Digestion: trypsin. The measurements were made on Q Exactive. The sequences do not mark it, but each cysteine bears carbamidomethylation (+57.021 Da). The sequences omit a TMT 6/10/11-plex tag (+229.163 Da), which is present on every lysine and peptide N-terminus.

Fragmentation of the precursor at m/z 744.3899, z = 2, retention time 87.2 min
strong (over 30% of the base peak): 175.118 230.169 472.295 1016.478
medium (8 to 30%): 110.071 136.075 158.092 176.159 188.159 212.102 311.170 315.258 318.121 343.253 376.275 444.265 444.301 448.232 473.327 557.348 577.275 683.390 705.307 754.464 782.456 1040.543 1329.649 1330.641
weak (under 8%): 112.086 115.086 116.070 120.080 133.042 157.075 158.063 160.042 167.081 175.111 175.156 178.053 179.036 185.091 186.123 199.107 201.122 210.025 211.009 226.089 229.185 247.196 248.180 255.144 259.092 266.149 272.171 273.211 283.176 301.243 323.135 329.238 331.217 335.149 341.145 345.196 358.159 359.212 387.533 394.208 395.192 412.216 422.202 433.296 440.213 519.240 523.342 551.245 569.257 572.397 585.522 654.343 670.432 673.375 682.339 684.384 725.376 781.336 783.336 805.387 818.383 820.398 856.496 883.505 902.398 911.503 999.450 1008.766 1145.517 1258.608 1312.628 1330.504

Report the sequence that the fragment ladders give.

The precursor sits at m/z 744.3899 with charge 2+, so the neutral mass is 1486.765 Da.

The y-ion series, read from the C-terminus, with a start of 19.018 (water plus a proton):
y1 175.118: +156.100 = R
y2 335.149: +160.031 = C(+57.02)
y3 448.232: +113.083 = L/I
y4 577.275: +129.043 = E
y6 805.387: +228.112 = maybe D + L/I, or E + V, or M + P; order not shown
y8 1016.478: +211.091 = maybe N + P; order not shown
y9 1145.517: +129.039 = E
Taking the last y ion from MH+ leaves 342.26 = L/I with the terminal +229.16

b series, reading in from the N-terminus, initial value a proton (1.007):
b1 343.253: +342.246 = L/I with the terminal +229.16
b2 472.295: +129.042 = E
b4 683.390: +211.095 = maybe N + P; order not shown
b5 782.456: +99.066 = V
b6 911.503: +129.047 = E
b7 1040.543: +129.040 = E
Between the last b ion and the whole peptide (MH+ - H2O): 429.22 = unidentified residues

Reading, N- to C-terminus: LE<gap 211.095>VEELCR (unresolved stretches are given as masses). Leu and Ile weigh the same, so both are written L.

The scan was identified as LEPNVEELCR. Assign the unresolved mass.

- PN: calculated 211.096, observed 211.095
Calculated mass 1486.765 Da; observed 1486.765 Da.

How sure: 99%
Fragment annotation:
| m/z | ion |
|---|---|
| 175.118 | y(1) |
| 335.149 | y(2) |
| 448.232 | y(3) |
| 577.275 | y(4) |
| 805.387 | y(6) |
| 1016.478 | y(8) |
| 1145.517 | y(9) |
| 343.253 | b(1) |
| 472.295 | b(2) |
| 683.390 | b(4) |
| 782.456 | b(5) |
| 911.503 | b(6) |
| 1040.543 | b(7) |
| 158.092 | y(1)-NH3 |
| 318.121 | y(2)-NH3 |
| 902.398 | y(7)-NH3 |
| 999.450 | y(8)-NH3 |
| 315.258 | a(1) |
| 444.301 | a(2) |
| 754.464 | a(5) |
| 883.505 | a(6) |
| 311.170 | internal PNV |
| 323.135 | internal EPN-H2O |
| 341.145 | internal EPN |
| 358.159 | internal VEE |
| 440.213 | internal EPNV |
| 569.257 | internal PNVEE |
| 682.339 | internal PNVEEL |
| 112.086 | R-NH3 immonium |
| 133.042 | C(cam) immonium |
| 230.169 | intact tag |